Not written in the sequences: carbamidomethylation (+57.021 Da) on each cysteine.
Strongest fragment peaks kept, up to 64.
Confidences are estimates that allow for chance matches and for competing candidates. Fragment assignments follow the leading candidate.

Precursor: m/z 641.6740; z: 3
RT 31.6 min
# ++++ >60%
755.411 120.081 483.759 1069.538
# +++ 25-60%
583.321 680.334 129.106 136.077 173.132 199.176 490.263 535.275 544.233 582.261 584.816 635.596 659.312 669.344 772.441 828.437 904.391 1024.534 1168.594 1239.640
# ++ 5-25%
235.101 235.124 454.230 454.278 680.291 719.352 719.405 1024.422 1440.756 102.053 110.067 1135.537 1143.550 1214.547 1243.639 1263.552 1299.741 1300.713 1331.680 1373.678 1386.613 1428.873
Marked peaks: y7 755.411, immonium F 120.081, b9 1069.538, y5 583.321, b6 680.334, b9++ 535.275, b10 1168.594, b11 1239.640, y4 454.278
Possible peptides:
- DINSHLLFEVATEVAHK [90%]
Mods: none | Monoisotopic mass: 1921.9898 Da | Precursor error: +5.4 ppm | Matched intensity: 31% | Backbone bonds with an ion: 6 of 16 | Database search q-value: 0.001 | Observed mass: 1922.000 Da | Residues whose order the peaks leave open: D1-L6, L7-E9, V14-K17

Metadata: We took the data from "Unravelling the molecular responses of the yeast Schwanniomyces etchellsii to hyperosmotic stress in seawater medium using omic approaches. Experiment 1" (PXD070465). Sample conditions: organism: Schwanniomyces etchellsii; strain: CECT 11406; material: yeast cells. The digesting enzyme was trypsin. The mass spectrometer used for acquisition was TripleTOF 6600+.